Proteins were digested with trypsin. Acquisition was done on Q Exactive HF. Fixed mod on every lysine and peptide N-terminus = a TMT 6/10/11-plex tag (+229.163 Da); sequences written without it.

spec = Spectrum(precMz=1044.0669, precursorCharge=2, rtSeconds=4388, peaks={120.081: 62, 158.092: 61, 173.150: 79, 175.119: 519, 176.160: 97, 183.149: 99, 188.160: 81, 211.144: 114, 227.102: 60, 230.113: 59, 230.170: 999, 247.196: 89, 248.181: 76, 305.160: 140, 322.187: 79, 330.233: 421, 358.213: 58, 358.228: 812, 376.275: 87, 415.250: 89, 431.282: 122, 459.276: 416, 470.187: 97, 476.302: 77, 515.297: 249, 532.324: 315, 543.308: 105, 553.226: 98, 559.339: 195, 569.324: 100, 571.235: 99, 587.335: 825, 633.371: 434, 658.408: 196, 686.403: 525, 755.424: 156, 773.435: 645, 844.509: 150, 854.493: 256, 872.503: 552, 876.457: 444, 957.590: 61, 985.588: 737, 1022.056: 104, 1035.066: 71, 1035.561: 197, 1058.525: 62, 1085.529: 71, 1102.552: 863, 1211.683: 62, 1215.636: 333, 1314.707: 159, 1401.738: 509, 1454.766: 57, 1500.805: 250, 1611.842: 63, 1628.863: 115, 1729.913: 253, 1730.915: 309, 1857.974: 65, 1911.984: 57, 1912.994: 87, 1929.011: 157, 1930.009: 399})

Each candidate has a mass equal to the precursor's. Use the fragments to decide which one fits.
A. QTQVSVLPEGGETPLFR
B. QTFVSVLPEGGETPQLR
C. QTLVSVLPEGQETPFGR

Answer: A
Matched b and y ions by option: 21 for A, 6 for B and 6 for C.

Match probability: 0.99
Identified fragments: 175.119 -> y1; 322.187 -> y2; 532.324 -> y4; 633.371 -> y5; 876.457 -> y8; 1102.552 -> y10; 1215.636 -> y11; 1314.707 -> y12; 1401.738 -> y13; 1500.805 -> y14; 1628.863 -> y15; 1729.913 -> y16; 358.228 -> b1; 459.276 -> b2; 587.335 -> b3; 686.403 -> b4; 773.435 -> b5; 872.503 -> b6; 985.588 -> b7; 1211.683 -> b9; 1454.766 -> b12; 158.092 -> y1-NH3; 305.160 -> y2-NH3; 515.297 -> y4-NH3; 1085.529 -> y10-NH3; 1611.842 -> y15-NH3; 569.324 -> b3-H2O; 755.424 -> b5-H2O; 854.493 -> b6-H2O; 330.233 -> a1; 431.282 -> a2; 559.339 -> a3; 658.408 -> a4; 844.509 -> a6; 957.590 -> a7; 1035.066 -> parent-H2O(2+); 1035.561 -> parent-NH3(2+); 183.149 -> int(LP-CO); 211.144 -> int(LP); 227.102 -> int(PE); 230.113 -> int(TQ); 358.213 -> int(PLF); 470.187 -> int(PEGGE); 571.235 -> int(PEGGET); 120.081 -> imm(F); 230.170 -> tag ion; 1730.915 -> y16+i